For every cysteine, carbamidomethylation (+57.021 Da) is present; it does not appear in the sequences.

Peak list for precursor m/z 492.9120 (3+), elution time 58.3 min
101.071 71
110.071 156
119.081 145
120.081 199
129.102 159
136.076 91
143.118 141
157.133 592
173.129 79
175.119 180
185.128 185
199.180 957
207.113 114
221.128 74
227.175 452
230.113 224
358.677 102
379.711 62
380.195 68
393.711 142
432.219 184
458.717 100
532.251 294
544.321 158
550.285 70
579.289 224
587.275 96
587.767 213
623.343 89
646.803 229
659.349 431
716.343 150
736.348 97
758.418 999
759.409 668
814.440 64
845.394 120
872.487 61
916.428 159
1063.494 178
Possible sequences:
1. ALTQFAEHFGAER | almost certain
PTMs: none; Chemical formula: C66H97N19O20; Theoretical neutral mass: 1475.7157 Da; Error: -1.1 ppm; Explained intensity: 39%; Bond coverage: 8 of 12; Order not shown by the fragments: A1-L2, T3-Q4, G10-E12
Annotated peaks:
101.071 71 imm. Q
110.071 156 imm. H
119.081 145 unassigned
120.081 199 imm. F
129.102 159 unassigned
136.076 91 unassigned
143.118 141 unassigned
157.133 592 a2
173.129 79 unassigned
175.119 180 y1
185.128 185 b2
199.180 957 unassigned
207.113 114 unassigned
221.128 74 unassigned
227.175 452 unassigned
230.113 224 unassigned
358.677 102 y6²⁺
379.711 62 unassigned
380.195 68 unassigned
393.711 142 unassigned
432.219 184 y4
458.717 100 y8²⁺
532.251 294 y9²⁺
544.321 158 unassigned
550.285 70 unassigned
579.289 224 y5
587.275 96 y10-H2O²⁺
587.767 213 y10-NH3²⁺
623.343 89 unassigned
646.803 229 y11²⁺
659.349 431 unassigned
716.343 150 y6
736.348 97 unassigned
758.418 999 unassigned
759.409 668 unassigned
814.440 64 unassigned
845.394 120 y7
872.487 61 unassigned
916.428 159 y8
1063.494 178 y9

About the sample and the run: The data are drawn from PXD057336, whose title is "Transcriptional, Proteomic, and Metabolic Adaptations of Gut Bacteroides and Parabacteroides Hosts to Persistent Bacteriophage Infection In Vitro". Digestion enzyme: trypsin. Run on Orbitrap Exploris 480, fragmented with HCD.